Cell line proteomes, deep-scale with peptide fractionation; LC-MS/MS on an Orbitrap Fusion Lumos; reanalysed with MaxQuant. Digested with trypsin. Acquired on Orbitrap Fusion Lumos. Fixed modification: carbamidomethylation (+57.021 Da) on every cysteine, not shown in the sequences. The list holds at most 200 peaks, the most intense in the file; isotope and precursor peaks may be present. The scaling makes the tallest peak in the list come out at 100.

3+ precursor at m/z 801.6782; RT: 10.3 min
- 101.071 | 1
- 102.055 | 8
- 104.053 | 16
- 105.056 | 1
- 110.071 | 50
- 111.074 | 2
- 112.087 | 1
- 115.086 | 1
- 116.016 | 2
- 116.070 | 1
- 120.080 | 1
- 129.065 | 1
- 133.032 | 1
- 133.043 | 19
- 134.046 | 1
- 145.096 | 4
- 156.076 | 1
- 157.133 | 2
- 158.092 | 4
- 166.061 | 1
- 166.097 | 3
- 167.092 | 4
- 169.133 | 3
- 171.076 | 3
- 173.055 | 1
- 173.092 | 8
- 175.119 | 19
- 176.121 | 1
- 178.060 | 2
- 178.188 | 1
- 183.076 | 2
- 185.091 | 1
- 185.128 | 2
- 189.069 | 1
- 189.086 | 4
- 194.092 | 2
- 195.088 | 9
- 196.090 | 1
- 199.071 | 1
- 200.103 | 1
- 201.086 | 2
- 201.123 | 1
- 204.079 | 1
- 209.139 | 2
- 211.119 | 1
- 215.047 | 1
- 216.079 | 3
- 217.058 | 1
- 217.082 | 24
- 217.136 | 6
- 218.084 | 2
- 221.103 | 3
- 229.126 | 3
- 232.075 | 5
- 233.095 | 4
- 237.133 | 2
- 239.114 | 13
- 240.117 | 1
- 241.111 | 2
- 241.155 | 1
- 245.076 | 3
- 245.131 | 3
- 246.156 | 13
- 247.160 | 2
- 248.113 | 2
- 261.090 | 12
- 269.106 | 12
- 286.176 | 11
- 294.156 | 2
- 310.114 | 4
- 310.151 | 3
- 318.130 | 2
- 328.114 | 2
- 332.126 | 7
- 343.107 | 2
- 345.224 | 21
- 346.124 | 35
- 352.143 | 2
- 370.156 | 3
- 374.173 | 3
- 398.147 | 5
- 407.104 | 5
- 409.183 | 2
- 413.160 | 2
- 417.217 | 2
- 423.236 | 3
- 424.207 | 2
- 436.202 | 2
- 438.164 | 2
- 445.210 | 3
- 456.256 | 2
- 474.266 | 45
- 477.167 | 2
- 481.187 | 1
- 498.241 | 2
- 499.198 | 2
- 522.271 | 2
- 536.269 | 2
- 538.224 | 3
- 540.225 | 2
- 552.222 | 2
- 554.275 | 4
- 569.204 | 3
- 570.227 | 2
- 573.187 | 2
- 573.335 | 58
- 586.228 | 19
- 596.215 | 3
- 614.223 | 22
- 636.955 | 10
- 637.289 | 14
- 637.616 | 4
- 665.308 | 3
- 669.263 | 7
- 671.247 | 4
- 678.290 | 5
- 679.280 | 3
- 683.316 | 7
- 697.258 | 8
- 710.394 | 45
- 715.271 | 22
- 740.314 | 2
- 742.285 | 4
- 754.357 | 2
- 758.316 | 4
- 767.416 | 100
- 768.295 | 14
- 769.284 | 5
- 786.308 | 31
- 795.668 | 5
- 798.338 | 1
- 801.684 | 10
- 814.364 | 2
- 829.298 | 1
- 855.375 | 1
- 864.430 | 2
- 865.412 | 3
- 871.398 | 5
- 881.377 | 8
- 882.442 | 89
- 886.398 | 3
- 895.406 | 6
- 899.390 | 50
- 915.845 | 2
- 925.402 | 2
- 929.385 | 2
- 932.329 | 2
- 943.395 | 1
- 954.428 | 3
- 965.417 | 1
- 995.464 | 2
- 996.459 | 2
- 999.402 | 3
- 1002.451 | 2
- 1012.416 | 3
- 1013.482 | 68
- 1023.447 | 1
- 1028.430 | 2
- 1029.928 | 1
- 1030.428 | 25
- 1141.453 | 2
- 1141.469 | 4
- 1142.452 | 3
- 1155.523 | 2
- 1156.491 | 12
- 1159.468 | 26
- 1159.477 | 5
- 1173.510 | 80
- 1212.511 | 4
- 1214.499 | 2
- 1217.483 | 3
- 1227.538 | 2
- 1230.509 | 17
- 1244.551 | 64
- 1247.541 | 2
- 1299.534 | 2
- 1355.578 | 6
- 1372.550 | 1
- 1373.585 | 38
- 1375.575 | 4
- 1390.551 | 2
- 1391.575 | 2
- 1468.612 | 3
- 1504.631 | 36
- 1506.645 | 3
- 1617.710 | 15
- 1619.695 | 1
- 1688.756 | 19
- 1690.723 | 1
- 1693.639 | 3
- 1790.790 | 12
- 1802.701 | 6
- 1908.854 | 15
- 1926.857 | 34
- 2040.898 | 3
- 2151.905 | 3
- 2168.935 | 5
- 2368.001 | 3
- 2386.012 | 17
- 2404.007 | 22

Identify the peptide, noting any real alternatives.
TDEMHTALMEACMDGHVEVAR
Est. probability: 99%
Close rivals: nothing close

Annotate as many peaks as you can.
102.055  Imm-E
104.053  Imm-M
105.056  Imm-M 13C
110.071  Imm-H
111.074  Imm-H 13C
112.087  Imm-R-NH3
133.043  Imm-C(cam)
134.046  Imm-C(cam) 13C
145.096  int(TA-CO)
157.133  int(AL-CO)
158.092  y1-NH3
167.092  int(GH-CO)
173.055  int(DG)
173.092  int(TA)
175.119  y1
176.121  y1 13C
183.076  int(EA-H2O)
185.128  int(AL)
189.086  a2
195.088  int(GH)
196.090  int(GH) 13C
199.071  b2-H2O
201.086  int(EA)
204.079  int(AC-CO)
209.139  int(HV-CO)
211.119  int(HT-CO)
217.082  b2
217.136  int(LM-CO)
218.084  b2 13C
221.103  int(HT-H2O)
229.126  y2-NH3
232.075  int(AC)
233.095  int(EM-CO)
237.133  int(HV)
239.114  int(HT)
240.117  int(HT) 13C
241.111  int(MH-CO)
245.076  int(DE)
245.131  int(LM)
246.156  y2
247.160  y2 13C
261.090  int(EM)
269.106  int(MH)
286.176  int(TAL)
294.156  int(GHV)
310.114  int(DGH)
310.151  int(HTA)
318.130  a3
328.114  b3-H2O
332.126  int(MEA)
345.224  y3
346.124  b3
352.143  int(MHT-H2O)
370.156  int(MHT)
374.173  int(LME)
398.147  int(EMH)
407.104  int(CMD)
409.183  int(DGHV)
417.217  int(TALM)
423.236  int(HTAL)
445.210  int(ALME)
456.256  y4-H2O
474.266  y4
477.167  b4
498.241  y9-H2O(2+)
499.198  int(EMHT)
573.335  y5
586.228  a5
596.215  b5-H2O
614.223  b5
678.290  y12-H2O(2+)
697.258  b6-H2O
710.394  y6
715.271  b6
758.316  a7
767.416  y7
768.295  b7-H2O
786.308  b7
795.668  p-H2O(3+)
864.430  y8-H2O
865.412  y8-NH3
871.398  a8
881.377  b8-H2O
882.442  y8
886.398  y16-H2O(2+)
895.406  y16(2+)
899.390  b8
915.845  b16(2+)
995.464  y9-H2O
996.459  y9-NH3
1012.416  b9-H2O
1013.482  y9
1030.428  b9
1141.469  b10-H2O
1156.491  y10-NH3
1159.477  b10
1173.510  y10
1212.511  b11-H2O
1230.509  b11
1244.551  y11
1355.578  y12-H2O
1373.585  y12
1390.551  b12
1504.631  y13
1617.710  y14
1688.756  y15
1693.639  b15
1908.854  y17-H2O
1926.857  y17
2168.935  y19-H2O